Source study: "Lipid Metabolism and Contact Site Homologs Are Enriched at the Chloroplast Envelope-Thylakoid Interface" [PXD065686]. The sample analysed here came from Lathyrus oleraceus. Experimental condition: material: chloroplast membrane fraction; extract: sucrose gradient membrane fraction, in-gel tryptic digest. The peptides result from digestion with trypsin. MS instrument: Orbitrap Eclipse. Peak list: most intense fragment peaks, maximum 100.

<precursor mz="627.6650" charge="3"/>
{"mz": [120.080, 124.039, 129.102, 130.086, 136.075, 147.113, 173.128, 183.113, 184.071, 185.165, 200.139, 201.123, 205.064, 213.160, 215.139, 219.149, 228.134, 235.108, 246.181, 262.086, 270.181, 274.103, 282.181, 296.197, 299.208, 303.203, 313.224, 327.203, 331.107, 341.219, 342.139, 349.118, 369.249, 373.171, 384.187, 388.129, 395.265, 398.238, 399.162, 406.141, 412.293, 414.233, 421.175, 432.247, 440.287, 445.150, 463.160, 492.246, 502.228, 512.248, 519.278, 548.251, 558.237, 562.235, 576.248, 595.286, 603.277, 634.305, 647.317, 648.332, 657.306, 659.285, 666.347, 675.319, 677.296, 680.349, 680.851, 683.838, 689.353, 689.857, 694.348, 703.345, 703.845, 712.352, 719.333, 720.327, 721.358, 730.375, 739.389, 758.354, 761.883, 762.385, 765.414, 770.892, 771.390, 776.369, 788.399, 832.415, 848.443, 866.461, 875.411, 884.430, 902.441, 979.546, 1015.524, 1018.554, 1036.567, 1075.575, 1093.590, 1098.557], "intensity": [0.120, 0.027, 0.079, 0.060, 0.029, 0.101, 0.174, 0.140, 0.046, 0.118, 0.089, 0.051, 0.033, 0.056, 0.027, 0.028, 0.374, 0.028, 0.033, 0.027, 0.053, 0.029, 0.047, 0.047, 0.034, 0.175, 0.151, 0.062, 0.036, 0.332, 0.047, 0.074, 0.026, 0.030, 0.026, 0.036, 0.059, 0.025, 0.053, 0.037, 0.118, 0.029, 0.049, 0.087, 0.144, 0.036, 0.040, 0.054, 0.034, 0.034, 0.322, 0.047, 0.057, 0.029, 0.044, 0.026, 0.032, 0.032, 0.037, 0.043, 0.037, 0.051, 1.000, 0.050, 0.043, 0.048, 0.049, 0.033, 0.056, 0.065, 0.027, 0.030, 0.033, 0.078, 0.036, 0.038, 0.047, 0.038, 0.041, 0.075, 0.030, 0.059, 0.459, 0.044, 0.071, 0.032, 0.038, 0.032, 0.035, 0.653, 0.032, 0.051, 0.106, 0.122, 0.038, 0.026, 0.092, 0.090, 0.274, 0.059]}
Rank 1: AGVLVGSGM[Oxidation]GGLTVFSEGVK
Confidence in the match: 99%
Mods: oxidation on M9
Elemental formula: C82H137N21O27S
Monoisotopic mass: 1879.9713 Da
Bonds covered: 14 of 19
Organism: Pisum sativum
Identified fragments:
120.080: imm(F)
129.102: y1-H2O
130.086: y1-NH3
147.113: y1
173.128: int. TV-CO
183.113: int. TV-H2O
185.165: int. VL-CO
200.139: a3
201.123: int. TV
205.064: int. GM[Oxidation]
213.160: int. VL
215.139: int. LT
228.134: b3
235.108: int. FS
246.181: y2
262.086: int. GM[Oxidation]G
270.181: int. GVL
274.103: int. SEG
303.203: y3
313.224: a4
341.219: b4
349.118: int. GSGM[Oxidation]
369.249: int. GVLV
373.171: int. SEGV
412.293: a5
414.233: y4-H2O
421.175: int. FSEG
432.247: y4
440.287: b5
519.278: y5
648.332: y6-H2O
666.347: y6
683.838: y14-H2O++
689.353: y15-CH4SO++
689.857: y15-CH4SO++ M+1
712.352: y15-H2O++
721.358: y15++
761.883: y16-H2O++
765.414: y7
770.892: y16++
771.390: y16++ M+1
788.399: b9
866.461: y8
884.430: b11-H2O
902.441: b11
979.546: y9
1015.524: b12
1018.554: y10-H2O
1036.567: y10
1075.575: y11-H2O
1093.590: y11
1098.557: b13-H2O